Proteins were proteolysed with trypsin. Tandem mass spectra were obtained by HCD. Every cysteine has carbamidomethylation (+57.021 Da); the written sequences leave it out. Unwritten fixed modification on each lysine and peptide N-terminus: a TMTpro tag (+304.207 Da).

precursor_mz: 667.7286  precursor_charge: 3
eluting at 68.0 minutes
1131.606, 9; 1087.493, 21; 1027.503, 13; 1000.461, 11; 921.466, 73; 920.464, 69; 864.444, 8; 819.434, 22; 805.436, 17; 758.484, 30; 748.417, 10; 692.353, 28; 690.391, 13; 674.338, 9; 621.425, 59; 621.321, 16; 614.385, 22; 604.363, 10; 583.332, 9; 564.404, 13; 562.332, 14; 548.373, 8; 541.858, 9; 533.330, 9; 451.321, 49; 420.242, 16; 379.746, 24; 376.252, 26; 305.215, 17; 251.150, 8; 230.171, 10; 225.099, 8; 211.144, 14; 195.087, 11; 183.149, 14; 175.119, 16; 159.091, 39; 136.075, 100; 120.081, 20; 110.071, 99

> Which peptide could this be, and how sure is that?
1) DNSALDPIIHGLK | secure, 99%

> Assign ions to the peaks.
110.071: imm. H; 183.149: PI-CO internal; 195.087: HG internal; 211.144: PI internal; 251.150: IH internal; 305.215: tag ion; 379.746: y4++; 420.242: b1; 451.321: y1; 564.404: y2; 621.321: b3; 621.425: y3; 674.338: b4-H2O; 692.353: b4; 758.484: y4; 805.436: b5; 920.464: b6; 921.466: b6 iso1

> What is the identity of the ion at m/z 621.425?
You are looking at y3 at m/z 621.425, which corresponds to the last 3 residues (GLK), charge 1+.

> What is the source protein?
Receptor-type tyrosine-protein phosphatase gamma (PTPRG, P23470), residues 210 to 222.